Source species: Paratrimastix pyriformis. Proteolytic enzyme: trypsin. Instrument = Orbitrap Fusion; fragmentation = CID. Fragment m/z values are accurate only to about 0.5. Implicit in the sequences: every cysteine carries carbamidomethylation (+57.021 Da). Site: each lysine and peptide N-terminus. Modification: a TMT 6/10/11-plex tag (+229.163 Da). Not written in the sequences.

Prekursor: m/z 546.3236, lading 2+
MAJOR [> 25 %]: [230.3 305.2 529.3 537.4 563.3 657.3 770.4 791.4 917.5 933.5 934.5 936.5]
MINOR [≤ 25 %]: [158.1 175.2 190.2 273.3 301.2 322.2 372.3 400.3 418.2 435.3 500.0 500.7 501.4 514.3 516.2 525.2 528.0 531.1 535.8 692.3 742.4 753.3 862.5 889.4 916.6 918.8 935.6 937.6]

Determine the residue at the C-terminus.
R (arginine).

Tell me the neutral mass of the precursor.
Neutral mass = 2 × (m/z − 1.00728) = 1090.633 Da.

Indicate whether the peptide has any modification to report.
No, there is none to report.

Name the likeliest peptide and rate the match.
  AVEQIFR	0.99

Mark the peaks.
- 158.1: y1-NH3
- 175.2: y1
- 273.3: a1
- 301.2: b1
- 305.2: y2-NH3
- 322.2: y2
- 372.3: a2
- 400.3: b2
- 418.2: y3-NH3
- 435.3: y3
- 501.4: a3
- 529.3: b3
- 537.4: prec-H2O++
- 563.3: y4
- 657.3: b4
- 692.3: y5
- 742.4: a5
- 753.3: b5-NH3
- 770.4: b5
- 791.4: y6
- 889.4: a6
- 917.5: b6

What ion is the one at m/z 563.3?
At m/z 563.3: y4, corresponding to the last 4 residues (QIFR), charge 1+.

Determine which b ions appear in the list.
b1, b2, b3, b4, b5 and b6.